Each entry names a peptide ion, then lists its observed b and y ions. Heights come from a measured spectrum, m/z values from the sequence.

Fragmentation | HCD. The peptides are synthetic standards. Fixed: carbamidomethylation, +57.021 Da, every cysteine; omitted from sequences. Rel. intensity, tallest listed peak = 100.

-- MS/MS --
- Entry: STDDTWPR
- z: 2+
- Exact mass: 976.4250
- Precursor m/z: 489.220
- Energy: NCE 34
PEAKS
175.119 Th, 15 = y1 | 189.087 Th, 30 = b2 | 272.172 Th, 48 = y2 | 304.114 Th, 3 = b3 | 419.141 Th, 2 = b4 |
458.251 Th, 24 = y3 | 520.189 Th, 2 = b5 | 559.299 Th, 69 = y4 | 674.326 Th, 48 = y5 | 789.353 Th, 100 = y6 |
890.400 Th, 6 = y7

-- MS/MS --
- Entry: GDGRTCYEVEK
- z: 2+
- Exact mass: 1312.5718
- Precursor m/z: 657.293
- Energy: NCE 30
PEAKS
147.113 Th, 24 = y1 | 276.155 Th, 20 = y2 | 375.224 Th, 11 = y3 | 386.178 Th, 3 = b4 | 405.664 Th, 1 = b7++ |
470.185 Th, 10 = b8++ | 504.266 Th, 2 = y4 | 519.719 Th, 4 = b9++ | 571.269 Th, 100 = y9++ | 647.257 Th, 3 = b6 |
667.330 Th, 2 = y5 | 810.320 Th, 5 = b7 | 827.360 Th, 2 = y6 | 928.408 Th, 3 = y7 | 939.362 Th, 42 = b8 |
1038.431 Th, 32 = b9 | 1167.474 Th, 30 = b10

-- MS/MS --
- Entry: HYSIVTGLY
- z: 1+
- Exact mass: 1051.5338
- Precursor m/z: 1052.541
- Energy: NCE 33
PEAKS
301.130 Th, 100 = b2 | 388.162 Th, 48 = b3 | 453.234 Th, 9 = y4 | 501.246 Th, 41 = b4 | 600.314 Th, 44 = b5 |
701.362 Th, 13 = b6 | 758.383 Th, 17 = b7 | 871.467 Th, 28 = b8

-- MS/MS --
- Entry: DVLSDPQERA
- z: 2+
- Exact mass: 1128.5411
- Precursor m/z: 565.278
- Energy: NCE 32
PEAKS
215.103 Th, 34 = b2 | 246.156 Th, 3 = y2 | 300.659 Th, 6 = y5++ | 328.187 Th, 8 = b3 | 358.172 Th, 4 = y6++ |
375.199 Th, 2 = y3 | 415.219 Th, 1 = b4 | 458.230 Th, 2 = y8++ | 503.257 Th, 2 = y4 | 600.310 Th, 100 = y5 |
715.337 Th, 18 = y6 | 802.369 Th, 49 = y7 | 915.453 Th, 33 = y8

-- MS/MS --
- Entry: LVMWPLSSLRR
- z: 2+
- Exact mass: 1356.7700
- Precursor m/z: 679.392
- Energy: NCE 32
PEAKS
175.119 Th, 87 = y1 | 213.160 Th, 95 = b2 | 344.200 Th, 43 = b3 | 414.756 Th, 81 = y7++ | 507.796 Th, 47 = y8++ |
530.280 Th, 11 = b4 | 573.316 Th, 60 = y9++ | 622.850 Th, 19 = y10++ | 828.505 Th, 100 = y7 | 1014.584 Th, 17 = y8 |
1145.625 Th, 15 = y9 | 1183.666 Th, 20 = b10

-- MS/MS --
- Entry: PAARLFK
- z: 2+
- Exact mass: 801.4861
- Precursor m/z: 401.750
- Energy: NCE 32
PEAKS
147.113 Th, 10 = y1 | 169.097 Th, 8 = b2 | 198.621 Th, 3 = b4++ | 240.134 Th, 2 = b3 | 255.163 Th, 1 = b5++ |
294.181 Th, 5 = y2 | 328.698 Th, 2 = b6++ | 353.224 Th, 2 = y6++ | 396.235 Th, 11 = b4 | 407.265 Th, 2 = y3 |
509.319 Th, 7 = b5 | 563.366 Th, 3 = y4 | 634.404 Th, 39 = y5 | 656.388 Th, 12 = b6 | 705.441 Th, 100 = y6

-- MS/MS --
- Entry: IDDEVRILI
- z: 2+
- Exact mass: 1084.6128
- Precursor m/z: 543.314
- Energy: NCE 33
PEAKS
132.102 Th, 23 = y1 | 229.118 Th, 35 = b2 | 245.186 Th, 15 = y2 | 344.145 Th, 14 = b3 | 364.682 Th, 15 = b6++ |
514.371 Th, 20 = y4 | 613.440 Th, 39 = y5 | 728.357 Th, 43 = b6 | 742.482 Th, 30 = y6 | 841.441 Th, 47 = b7 |
857.509 Th, 98 = y7 | 954.525 Th, 24 = b8 | 972.536 Th, 100 = y8

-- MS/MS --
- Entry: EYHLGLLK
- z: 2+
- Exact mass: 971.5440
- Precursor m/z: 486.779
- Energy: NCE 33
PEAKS
147.113 Th, 100 = y1 | 260.197 Th, 30 = y2 | 340.726 Th, 61 = y6++ | 373.281 Th, 7 = y3 | 422.258 Th, 20 = y7++ |
430.172 Th, 39 = b3 | 430.302 Th, 43 = y4 | 543.256 Th, 7 = b4 | 543.386 Th, 48 = y5 | 600.278 Th, 19 = b5 |
680.445 Th, 44 = y6 | 713.362 Th, 28 = b6 | 826.446 Th, 7 = b7